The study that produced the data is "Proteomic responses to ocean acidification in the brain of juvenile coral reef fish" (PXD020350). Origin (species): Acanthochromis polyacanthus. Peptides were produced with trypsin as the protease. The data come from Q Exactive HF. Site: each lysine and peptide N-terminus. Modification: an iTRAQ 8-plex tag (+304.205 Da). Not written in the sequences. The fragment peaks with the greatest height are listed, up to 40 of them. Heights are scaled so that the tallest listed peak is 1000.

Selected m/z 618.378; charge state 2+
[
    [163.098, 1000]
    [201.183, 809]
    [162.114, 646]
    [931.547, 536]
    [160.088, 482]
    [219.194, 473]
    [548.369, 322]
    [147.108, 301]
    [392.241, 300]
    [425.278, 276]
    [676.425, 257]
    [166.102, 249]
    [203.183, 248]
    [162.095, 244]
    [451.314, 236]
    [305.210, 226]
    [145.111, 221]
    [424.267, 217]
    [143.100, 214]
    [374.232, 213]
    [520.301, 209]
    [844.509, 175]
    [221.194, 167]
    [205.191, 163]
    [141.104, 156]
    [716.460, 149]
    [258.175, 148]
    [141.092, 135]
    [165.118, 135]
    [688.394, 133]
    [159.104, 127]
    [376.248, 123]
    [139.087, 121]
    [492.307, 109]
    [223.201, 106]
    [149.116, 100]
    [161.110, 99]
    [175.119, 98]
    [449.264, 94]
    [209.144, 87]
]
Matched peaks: 548.37 = y2 | 392.24 = b1 | 451.31 = y1 | 305.21 = whole tag | 520.30 = b3 | 844.51 = y6 | 716.46 = y4 | 688.39 = b5 | 492.31 = a3 | 449.26 = b2
Peptide matches:
* SGAPAPK (prob. 99%)
Modified residues: only the fixed ones | Formula: C41[13C]14H94N14[15N]2O15 | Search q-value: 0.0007